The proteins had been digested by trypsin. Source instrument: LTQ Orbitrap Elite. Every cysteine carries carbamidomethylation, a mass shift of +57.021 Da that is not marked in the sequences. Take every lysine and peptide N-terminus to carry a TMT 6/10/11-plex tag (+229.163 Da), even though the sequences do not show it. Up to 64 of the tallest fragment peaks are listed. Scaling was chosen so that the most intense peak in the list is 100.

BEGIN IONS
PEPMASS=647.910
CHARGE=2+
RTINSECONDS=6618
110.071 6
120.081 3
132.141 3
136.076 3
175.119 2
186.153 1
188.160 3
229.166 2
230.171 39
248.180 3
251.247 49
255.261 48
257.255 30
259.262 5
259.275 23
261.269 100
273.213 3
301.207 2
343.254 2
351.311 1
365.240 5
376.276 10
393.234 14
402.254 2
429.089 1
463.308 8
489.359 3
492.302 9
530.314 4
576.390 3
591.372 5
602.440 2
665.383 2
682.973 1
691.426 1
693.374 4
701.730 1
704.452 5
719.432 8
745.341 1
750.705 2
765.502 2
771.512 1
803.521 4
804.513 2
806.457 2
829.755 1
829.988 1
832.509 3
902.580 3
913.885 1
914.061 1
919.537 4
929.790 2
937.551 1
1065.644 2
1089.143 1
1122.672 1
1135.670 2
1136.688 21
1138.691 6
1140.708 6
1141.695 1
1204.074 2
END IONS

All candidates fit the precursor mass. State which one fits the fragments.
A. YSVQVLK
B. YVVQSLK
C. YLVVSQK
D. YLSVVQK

YVVQSLK, listed as B. Totals of matched b and y ions: 6 for A, 12 for B, 6 for C and 4 for D.

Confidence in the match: secure
Fragment ions: immonium Y (136.08), tag ion (230.17), a1+ (365.24), y1+ (376.28), b1+ (393.23), y2+ (489.36), b2+ (492.30), y3+ (576.39), b3+ (591.37), y4+ (704.45), b4+ (719.43), y5+ (803.52), b5+ (806.46), y6+ (902.58), b6+ (919.54)